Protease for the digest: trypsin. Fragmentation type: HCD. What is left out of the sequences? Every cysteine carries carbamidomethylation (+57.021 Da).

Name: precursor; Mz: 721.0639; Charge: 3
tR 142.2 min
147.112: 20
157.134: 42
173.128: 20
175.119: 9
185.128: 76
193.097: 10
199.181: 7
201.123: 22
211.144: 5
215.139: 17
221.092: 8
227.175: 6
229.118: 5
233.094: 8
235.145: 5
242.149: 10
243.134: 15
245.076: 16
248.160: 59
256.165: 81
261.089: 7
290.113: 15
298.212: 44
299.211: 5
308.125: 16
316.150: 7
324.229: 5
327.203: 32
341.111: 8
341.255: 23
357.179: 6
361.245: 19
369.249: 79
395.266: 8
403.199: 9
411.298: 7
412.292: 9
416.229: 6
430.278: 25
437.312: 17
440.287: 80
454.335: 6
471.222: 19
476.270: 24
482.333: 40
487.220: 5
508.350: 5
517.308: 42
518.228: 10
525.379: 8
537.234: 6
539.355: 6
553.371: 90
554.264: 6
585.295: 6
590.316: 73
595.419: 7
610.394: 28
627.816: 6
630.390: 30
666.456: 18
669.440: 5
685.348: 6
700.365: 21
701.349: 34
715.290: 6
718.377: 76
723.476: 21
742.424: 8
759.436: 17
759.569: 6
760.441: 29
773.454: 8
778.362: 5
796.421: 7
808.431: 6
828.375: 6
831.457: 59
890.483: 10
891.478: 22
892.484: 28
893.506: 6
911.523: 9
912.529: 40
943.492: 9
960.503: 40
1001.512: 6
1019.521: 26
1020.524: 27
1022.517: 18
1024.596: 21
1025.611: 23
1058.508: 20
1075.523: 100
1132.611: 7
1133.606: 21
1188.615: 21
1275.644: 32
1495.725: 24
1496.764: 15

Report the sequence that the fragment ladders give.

The precursor is at m/z 721.0639, its charge is 3+, and its neutral mass is 2160.170 Da.

y series (read from the C-terminus; start 19.018, water plus a proton):
y1 147.112: +128.094 = K
y2 248.160: +101.048 = T
y3 361.245: +113.085 = L/I
y4 476.270: +115.025 = D
y5 590.316: +114.046 = N
y6 718.377: +128.061 = Q
y7 831.457: +113.080 = L/I
y8 960.503: +129.046 = E
y9 1075.523: +115.020 = D
y10 1188.615: +113.092 = L/I
y11 1275.644: +87.029 = S
y13 1495.725: +220.081 = possibly G + Y
Beyond the last y ion, up to the whole peptide (MH+): 665.45 = a gap, left open

For the b series, read from the N-terminus and start from a proton (1.007):
b2 185.128: +184.121 = possibly A + L/I
b3 256.165: +71.037 = A
b4 369.249: +113.084 = L/I
b5 482.333: +113.084 = L/I
b6 553.371: +71.038 = A
b7 666.456: +113.085 = L/I
b8 723.476: +57.020 = G

Given the precursor mass, the b ion at 723.476 and the y ion at 1275.644 break bonds that are 163.06 apart: Y

That gives <184.121>ALLALGYSLDELQNDLTK; these steps do not settle the rest. L stands for leucine or isoleucine, which have the same mass.

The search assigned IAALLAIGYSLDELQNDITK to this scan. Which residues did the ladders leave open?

Gap 184.121 -> IA (184.121)
Peptide mass: 2160.168 Da (calculated).

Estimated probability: 99%
Identified fragments: 147.112: y1; 157.134: a2; 173.128: int SL-CO; 185.128: b2; 193.097: int GY-CO; 199.181: int LL-CO; 201.123: int SL; 215.139: int IT; 221.092: int GY; 227.175: int LL; 229.118: int LD; 242.149: int LQ; 243.134: int EL; 245.076: int DE; 248.160: y2; 256.165: b3; 290.113: int GYS-H2O; 298.212: int ALL; 308.125: int GYS; 316.150: int SLD; 341.255: a4; 361.245: y3; 369.249: b4; 411.298: int LLAI; 416.229: y7++; 454.335: a5; 471.222: int LQND; 476.270: y4; 482.333: b5; 525.379: a6; 553.371: b6; 590.316: y5; 666.456: b7; 700.365: y6-H2O; 701.349: y6-NH3; 718.377: y6; 723.476: b8; 831.457: y7; 960.503: y8; 1058.508: y9-NH3; 1075.523: y9; 1188.615: y10; 1275.644: y11; 1495.725: y13